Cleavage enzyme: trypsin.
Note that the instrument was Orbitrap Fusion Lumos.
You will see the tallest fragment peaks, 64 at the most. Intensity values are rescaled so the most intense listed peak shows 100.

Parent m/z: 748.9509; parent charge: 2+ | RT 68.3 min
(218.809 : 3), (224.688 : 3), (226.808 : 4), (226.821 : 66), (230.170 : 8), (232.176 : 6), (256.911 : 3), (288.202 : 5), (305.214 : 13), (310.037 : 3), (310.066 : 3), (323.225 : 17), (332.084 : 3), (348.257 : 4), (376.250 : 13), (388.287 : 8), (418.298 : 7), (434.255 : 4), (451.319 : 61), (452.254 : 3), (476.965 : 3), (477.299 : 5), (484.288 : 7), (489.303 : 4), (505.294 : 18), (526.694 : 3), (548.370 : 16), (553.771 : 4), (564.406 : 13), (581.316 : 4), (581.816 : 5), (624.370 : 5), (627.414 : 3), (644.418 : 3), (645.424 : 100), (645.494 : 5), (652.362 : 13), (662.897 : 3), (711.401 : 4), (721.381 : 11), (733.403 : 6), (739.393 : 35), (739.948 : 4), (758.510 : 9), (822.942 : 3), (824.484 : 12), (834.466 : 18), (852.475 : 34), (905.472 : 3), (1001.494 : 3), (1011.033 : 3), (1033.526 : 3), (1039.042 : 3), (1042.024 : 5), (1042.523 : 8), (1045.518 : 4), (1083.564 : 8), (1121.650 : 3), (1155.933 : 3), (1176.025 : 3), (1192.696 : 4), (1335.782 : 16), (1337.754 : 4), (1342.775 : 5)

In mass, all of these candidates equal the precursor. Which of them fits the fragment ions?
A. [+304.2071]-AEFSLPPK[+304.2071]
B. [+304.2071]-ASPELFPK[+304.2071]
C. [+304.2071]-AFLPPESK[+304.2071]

Candidate A, [+304.2071]-AEFSLPPK[+304.2071]. How many b and y ions match? 10 for A, 4 for B and 3 for C.

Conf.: 0.99
Annotation:
305.214	intact tag
348.257	a1
376.250	b1
451.319	y1
477.299	a2
505.294	b2
548.370	y2
624.370	a3
627.414	y3-H2O
645.424	y3
652.362	b3
711.401	a4
721.381	b4-H2O
739.393	b4
739.948	prec-H2O++
758.510	y4
824.484	a5
834.466	b5-H2O
852.475	b5
1121.650	y7